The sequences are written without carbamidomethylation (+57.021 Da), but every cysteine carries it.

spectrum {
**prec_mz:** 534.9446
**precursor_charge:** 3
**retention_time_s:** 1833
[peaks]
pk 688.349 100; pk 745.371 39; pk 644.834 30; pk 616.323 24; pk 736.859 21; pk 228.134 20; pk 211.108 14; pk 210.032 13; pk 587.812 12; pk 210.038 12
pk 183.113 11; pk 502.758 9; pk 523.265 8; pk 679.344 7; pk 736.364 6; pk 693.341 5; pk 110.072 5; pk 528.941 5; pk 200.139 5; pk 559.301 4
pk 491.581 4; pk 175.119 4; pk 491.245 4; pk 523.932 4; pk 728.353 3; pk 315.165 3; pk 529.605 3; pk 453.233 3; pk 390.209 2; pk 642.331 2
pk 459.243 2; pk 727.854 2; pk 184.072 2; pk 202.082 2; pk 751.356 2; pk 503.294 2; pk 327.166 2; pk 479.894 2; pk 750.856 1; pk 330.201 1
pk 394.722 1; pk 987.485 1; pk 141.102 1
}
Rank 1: LNSGGGLSEELGSARR [99%]
Monoisotopic mass: 1601.8121 Da; Bonds covered: 11 of 15; Protein match: Histone-lysine N-methyltransferase EHMT2 (EHMT2, Q96KQ7); Position in protein: 230-245; Species: Homo sapiens; Measured neutral mass: 1601.812 Da; Residues whose order the peaks leave open: L11-R15
Peak annotations: {"y1": 175.12, "int NS-18": 184.07, "a2": 200.14, "int NS": 202.08, "b2-17": 211.11, "b2": 228.13, "b3": 315.17, "y6^2": 330.20, "y7^2": 394.72, "y8^2": 459.24, "y9^2": 502.76, "prec-18^3": 528.94, "y10^2": 559.30, "y11^2": 587.81, "y12^2": 616.32, "y13^2": 644.83, "y14-18^2": 679.34, "y14^2": 688.35, "y15-18^2": 736.36, "y15-17^2": 736.86, "y15^2": 745.37, "y9-17": 987.49}

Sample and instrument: Sample: Homo sapiens. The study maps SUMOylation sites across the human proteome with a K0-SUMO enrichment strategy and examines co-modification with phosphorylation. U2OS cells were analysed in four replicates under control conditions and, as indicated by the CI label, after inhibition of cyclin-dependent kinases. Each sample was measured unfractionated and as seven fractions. Recorded for this sample: strain: U2OS; material: cells; extract: SUMO-modified peptides enriched; method: Q Exactive HF, fractionated; fraction: fraction 3. Protease for the digest: trypsin. Fragmentation was carried out by HCD.